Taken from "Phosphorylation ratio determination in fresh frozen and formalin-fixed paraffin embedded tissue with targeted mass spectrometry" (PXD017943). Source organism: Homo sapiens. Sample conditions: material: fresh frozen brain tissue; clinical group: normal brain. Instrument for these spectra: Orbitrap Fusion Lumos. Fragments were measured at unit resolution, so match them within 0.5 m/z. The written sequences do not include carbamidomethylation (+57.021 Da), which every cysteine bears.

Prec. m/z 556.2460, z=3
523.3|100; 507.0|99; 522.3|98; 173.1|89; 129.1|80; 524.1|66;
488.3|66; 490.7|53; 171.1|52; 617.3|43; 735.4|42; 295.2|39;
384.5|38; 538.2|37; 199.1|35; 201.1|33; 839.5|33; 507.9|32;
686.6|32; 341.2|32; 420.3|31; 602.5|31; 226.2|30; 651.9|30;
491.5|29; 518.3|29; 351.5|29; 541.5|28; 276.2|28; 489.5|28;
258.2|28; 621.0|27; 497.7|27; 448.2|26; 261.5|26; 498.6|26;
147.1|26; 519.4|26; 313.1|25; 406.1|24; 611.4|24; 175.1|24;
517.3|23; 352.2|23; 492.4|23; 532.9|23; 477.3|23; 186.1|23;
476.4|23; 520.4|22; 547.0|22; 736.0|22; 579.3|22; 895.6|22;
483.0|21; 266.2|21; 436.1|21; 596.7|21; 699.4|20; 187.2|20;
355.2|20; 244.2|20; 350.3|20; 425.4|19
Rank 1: KHS(+79.97)AILAS(+79.97)PNPDEK
Probability: 99%
Next best: none found
Chemical formula: C65H109N19O28P2
Mass error: -0.2 ppm
Intensity explained: 21%
Protein: Syntaxin-1A (STX1A, Q16623)
Position in protein: 57-70
Organism: Homo sapiens
Residues the ladder does not order: K1-H2, S3-I5, L6-S8, P11-D12
Peak labels:
147.1 y1 +K
276.2 y2 +E
488.3 y4 +PD
602.5 y5 +N
699.4 y6 +P
266.2 b2 +KH
617.3 b5 +S(+79.97)AI
129.1 y1-H2O
258.2 y2-H2O
352.2 b7-H3PO4^2
541.5 b10-H3PO4^2
524.1 p-H3PO4^3